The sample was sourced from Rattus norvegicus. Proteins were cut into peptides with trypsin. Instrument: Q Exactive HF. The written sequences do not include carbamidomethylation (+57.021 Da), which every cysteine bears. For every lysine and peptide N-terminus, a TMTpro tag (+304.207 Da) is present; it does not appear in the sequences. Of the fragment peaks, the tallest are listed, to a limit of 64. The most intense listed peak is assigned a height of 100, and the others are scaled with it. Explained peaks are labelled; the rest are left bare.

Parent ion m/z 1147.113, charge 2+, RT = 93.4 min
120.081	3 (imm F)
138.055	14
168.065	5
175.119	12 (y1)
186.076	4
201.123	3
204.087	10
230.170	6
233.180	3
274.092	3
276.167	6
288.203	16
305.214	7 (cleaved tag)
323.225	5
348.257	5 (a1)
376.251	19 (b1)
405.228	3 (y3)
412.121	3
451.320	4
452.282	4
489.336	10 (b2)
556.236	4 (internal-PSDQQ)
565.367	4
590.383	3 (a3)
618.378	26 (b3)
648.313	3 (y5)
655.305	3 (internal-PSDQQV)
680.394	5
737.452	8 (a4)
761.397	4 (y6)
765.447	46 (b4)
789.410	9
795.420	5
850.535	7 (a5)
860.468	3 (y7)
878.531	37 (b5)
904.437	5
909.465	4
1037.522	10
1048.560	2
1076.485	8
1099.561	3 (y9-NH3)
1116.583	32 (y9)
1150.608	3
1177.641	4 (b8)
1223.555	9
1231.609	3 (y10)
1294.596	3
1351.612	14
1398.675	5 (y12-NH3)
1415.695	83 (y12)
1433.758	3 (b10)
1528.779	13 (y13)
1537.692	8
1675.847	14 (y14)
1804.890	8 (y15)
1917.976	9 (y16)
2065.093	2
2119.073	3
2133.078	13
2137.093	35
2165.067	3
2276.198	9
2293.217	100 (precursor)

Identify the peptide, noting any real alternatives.
ALEFIPSDQQVINEMVR
Confidence: 0.99

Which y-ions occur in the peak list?
y1, y3, y5, y6, y7, y9, y10, y12, y13, y14, y15 and y16.

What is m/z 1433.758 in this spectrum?
That's b10 at m/z 1433.758, in other words the first 10 residues (ALEFIPSDQQ), charge 1+.

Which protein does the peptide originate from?
Pumilio homolog 1 (Pum1, A6ISP6), residues 942 to 958.